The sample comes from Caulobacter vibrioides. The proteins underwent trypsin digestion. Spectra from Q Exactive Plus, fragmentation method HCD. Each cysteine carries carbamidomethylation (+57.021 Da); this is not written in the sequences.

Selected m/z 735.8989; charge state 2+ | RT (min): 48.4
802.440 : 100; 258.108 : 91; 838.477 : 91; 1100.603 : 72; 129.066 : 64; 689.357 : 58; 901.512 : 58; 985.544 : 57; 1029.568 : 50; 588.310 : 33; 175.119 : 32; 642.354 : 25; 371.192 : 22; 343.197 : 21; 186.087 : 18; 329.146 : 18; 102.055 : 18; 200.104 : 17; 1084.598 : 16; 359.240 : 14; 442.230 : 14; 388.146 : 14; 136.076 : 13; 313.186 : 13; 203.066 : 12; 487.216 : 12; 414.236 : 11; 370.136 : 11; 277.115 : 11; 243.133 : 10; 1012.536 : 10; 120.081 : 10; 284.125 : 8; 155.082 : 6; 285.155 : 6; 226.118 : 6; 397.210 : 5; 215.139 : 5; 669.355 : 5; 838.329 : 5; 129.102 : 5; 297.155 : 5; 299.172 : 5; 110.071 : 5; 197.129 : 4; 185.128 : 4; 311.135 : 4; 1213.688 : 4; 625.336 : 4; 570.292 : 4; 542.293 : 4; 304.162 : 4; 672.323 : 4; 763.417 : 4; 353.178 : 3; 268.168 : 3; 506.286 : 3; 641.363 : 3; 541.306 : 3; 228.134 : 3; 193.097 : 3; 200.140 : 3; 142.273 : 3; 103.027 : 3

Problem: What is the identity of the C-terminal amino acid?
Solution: R, that is, arginine.

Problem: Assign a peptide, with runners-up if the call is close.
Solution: GAEIAQVITGNLER
Probability correct: 0.99
Other possibilities: none

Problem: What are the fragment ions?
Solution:
* 102.06 = E immonium
* 129.07 = b(2)+
* 175.12 = y(1)+
* 185.13 = internal-IA
* 197.13 = internal-IT-H2O
* 200.10 = internal-AQ
* 200.14 = internal-QV-CO
* 215.14 = internal-IT
* 228.13 = internal-QV
* 243.13 = internal-EI
* 258.11 = b(3)+
* 285.16 = internal-GNL
* 299.17 = internal-AQV
* 304.16 = y(2)+
* 313.19 = internal-IAQ
* 343.20 = a(4)+
* 353.18 = b(4)-H2O+
* 371.19 = b(4)+
* 414.24 = a(5)+
* 442.23 = b(5)+
* 506.29 = y(9)-H2O++
* 542.29 = y(10)-NH3++
* 570.29 = b(6)+
* 588.31 = y(5)+
* 641.36 = a(7)+
* 669.36 = b(7)+
* 689.36 = y(6)+
* 802.44 = y(7)+
* 901.51 = y(8)+
* 1012.54 = y(9)-NH3+
* 1029.57 = y(9)+
* 1100.60 = y(10)+
* 1213.69 = y(11)+

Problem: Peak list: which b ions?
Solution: b2, b3, b4, b5, b6 and b7.

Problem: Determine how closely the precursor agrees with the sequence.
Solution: The calculated m/z is 735.8992, so the error is -0.4 ppm.